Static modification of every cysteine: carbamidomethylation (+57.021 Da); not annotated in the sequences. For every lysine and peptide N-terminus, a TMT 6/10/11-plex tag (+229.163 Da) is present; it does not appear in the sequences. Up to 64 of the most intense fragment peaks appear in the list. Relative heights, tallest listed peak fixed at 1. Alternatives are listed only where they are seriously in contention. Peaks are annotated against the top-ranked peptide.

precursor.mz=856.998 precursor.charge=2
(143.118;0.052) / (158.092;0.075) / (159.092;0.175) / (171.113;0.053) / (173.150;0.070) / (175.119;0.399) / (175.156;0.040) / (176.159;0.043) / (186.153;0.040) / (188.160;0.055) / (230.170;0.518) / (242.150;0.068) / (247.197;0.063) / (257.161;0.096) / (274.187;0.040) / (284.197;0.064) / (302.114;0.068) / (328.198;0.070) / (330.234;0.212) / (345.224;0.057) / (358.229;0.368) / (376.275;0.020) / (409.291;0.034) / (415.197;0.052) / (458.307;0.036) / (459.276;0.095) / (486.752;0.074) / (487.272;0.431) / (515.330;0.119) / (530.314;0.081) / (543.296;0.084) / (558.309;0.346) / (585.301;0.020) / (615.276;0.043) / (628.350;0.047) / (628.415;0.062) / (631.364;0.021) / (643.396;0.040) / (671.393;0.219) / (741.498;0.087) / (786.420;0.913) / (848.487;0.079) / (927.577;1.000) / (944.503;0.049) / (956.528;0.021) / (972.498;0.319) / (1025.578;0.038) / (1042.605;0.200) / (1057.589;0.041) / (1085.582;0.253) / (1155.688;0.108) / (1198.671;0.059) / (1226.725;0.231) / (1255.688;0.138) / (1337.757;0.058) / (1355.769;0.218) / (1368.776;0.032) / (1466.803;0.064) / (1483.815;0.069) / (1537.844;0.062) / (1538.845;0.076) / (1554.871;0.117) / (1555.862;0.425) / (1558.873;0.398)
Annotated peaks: 175.119: y1 +R, 274.187: y2 +V, 345.224: y3 +A, 458.307: y4 +L, 515.330: y5 +G, 628.415: y6 +L, 741.498: y7 +L, 927.577: y8 +W, 1042.605: y9 +D, 1155.688: y10 +I, 1226.725: y11 +A, 1355.769: y12 +E, 358.229: b1 +Q, 487.272: b2 +E, 558.309: b3 +A, 671.393: b4 +I, 786.420: b5 +D, 972.498: b6 +W, 1085.582: b7 +L, 1198.671: b8 +L, 1255.688: b9 +G, 1368.776: b10 +L, 158.092: y1-NH3, 257.161: y2-NH3, 328.198: y3-NH3, 1025.578: y9-NH3, 1337.757: y12-H2O, 330.234: a1, 459.276: a2, 530.314: a3, 643.396: a4, 944.503: a6, 1057.589: a7, 848.487: parent-NH3^2, 143.118: internal-LG-CO, 171.113: internal-LG, 242.150: internal-GLA, 284.197: internal-LLG, 302.114: internal-DW, 415.197: internal-IDW, 159.092: imm. W, 230.170: cleaved tag
First choice: QEAIDWLLGLAVR
Conf.: near certain, 99%
Other possibilities: none found
Theoretical neutral mass: 1711.9824 Da
Intensity explained: 80%
Bond coverage: 12 of 12
Protein's organism: Homo sapiens
Precursor neutral mass: 1711.981 Da
Residues the ladder does not order: none

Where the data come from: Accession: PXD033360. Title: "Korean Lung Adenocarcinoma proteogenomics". Organism(s): Homo sapiens. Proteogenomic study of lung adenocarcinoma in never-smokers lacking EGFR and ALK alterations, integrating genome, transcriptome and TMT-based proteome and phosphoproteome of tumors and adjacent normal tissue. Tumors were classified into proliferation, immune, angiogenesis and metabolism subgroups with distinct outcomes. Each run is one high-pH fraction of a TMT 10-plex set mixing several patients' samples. Experimental condition: material: lung tissue; clinical group: never-smoker lung adenocarcinoma without EGFR or ALK alteration; extract: tryptic peptides, high-pH reversed-phase fraction, global proteome; fraction: 2. Proteins were proteolysed with trypsin. Instrument: Q Exactive; fragmentation: HCD.